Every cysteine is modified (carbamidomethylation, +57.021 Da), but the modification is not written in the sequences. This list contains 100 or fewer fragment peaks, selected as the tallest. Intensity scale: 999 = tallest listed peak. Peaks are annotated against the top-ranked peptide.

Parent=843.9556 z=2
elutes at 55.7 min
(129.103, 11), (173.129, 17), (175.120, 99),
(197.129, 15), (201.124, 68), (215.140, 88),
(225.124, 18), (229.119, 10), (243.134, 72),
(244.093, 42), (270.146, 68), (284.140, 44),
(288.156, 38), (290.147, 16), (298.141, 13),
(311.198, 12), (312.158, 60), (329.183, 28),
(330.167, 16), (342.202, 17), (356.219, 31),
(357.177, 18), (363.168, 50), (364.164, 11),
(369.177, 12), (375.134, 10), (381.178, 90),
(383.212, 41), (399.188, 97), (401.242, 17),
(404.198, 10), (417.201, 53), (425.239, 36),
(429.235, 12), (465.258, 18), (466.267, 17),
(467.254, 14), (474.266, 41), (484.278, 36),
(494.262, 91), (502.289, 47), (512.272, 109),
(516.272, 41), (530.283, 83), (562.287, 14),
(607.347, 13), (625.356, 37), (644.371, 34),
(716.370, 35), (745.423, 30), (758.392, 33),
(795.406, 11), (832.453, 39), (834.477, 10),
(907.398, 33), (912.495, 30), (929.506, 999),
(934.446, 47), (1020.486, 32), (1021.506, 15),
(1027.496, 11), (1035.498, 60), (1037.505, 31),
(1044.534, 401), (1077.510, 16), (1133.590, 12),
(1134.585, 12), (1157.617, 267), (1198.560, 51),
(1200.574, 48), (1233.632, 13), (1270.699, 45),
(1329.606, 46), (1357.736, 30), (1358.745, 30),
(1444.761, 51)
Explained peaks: {"y1": 175.120, "y2": 290.147, "y4": 474.266, "y6": 644.371, "y7": 745.423, "y8": 832.453, "y9": 929.506, "y9++": 465.258, "y10": 1044.534, "y11": 1157.617, "y12": 1270.699, "y13": 1357.736, "y14": 1444.761, "b2": 243.134, "b3": 330.167, "b4": 417.201, "b5": 530.283, "b7": 758.392, "y10-NH3": 1027.496, "b2-H2O": 225.124, "b3-H2O": 312.158, "b4-H2O": 399.188, "b5-H2O": 512.272, "b6-H2O": 625.356, "a2": 215.140, "a5": 502.289, "LS-CO internal": 173.129, "LS internal": 201.124, "LD internal": 229.119, "LSS-H2O internal": 270.146, "LSS internal": 288.156, "LLD internal": 342.202, "LSSL internal": 401.242, "SLLD internal": 429.235, "y13 13C": 1358.745}
Call: ELSSLLDPSTGLALDR
Certainty: good
Next best: none
Modified residues: none
Precursor error: +7.7 ppm
Source protein: Protocadherin-12 (PCDH12, Q9NPG4)
Residues: 1034-1049
Species: Homo sapiens
Measured neutral mass: 1685.897 Da

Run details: Source species: Homo sapiens. Precursor fragmentation: HCD.